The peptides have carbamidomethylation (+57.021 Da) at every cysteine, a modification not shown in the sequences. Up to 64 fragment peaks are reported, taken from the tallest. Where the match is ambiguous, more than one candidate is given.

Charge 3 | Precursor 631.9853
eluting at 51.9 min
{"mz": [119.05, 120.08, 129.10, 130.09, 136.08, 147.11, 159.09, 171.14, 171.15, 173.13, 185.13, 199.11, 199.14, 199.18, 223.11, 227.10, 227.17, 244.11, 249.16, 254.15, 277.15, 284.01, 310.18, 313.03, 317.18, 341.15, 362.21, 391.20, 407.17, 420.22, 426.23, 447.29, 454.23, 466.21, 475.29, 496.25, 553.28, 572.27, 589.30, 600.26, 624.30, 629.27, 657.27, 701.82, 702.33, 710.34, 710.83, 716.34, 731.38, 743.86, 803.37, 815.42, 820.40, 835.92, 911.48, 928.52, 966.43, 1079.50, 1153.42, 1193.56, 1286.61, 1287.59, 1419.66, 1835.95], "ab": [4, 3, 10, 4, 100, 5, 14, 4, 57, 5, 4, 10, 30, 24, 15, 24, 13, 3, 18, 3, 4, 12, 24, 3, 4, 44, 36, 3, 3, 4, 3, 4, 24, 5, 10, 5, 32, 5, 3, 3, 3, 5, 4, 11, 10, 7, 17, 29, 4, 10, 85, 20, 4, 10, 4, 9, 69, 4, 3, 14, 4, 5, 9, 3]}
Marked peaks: 147.11 (y1 +K), 310.18 (y2 +Y), 496.25 (y3 +W), 553.28 (y4 +G), 716.34 (y5 +Y), 803.37 (y6 +S), 966.43 (y7 +Y), 1079.50 (y8 +L), 1193.56 (y9 +N), 1419.66 (y11 +PE), 710.34 (y11++), 199.14 (b2 +VV), 362.21 (b3 +Y), 475.29 (b4 +L), 815.42 (b7 +PEN), 928.52 (b8 +L), 129.10 (y1-H2O), 130.09 (y1-NH3), 701.82 (y11-NH3++), 911.48 (b8-NH3), 171.15 (a2), 447.29 (a4), 199.11 (internal PE-CO), 227.10 (internal PE), 244.11 (internal GW), 249.16 (internal YL-CO), 277.15 (internal YL), 341.15 (internal PEN), 391.20 (internal NLY), 407.17 (internal YGW), 454.23 (internal LPEN), 136.08 (immonium Y), 159.09 (immonium W)
Match: VVYLPENLYSYGWYK
Posterior probability: 0.99
Modified residues: none; Mass error: -0.4 ppm; Source protein: Cell adhesion molecule CEACAM21 (CEACAM21, Q3KPI0); Location: 55-69; Species: Homo sapiens; Precursor neutral mass: 1892.934 Da; Residues whose order the peaks leave open: P5-E6

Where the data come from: Organism: Homo sapiens. The technique used to fragment the peptides was HCD.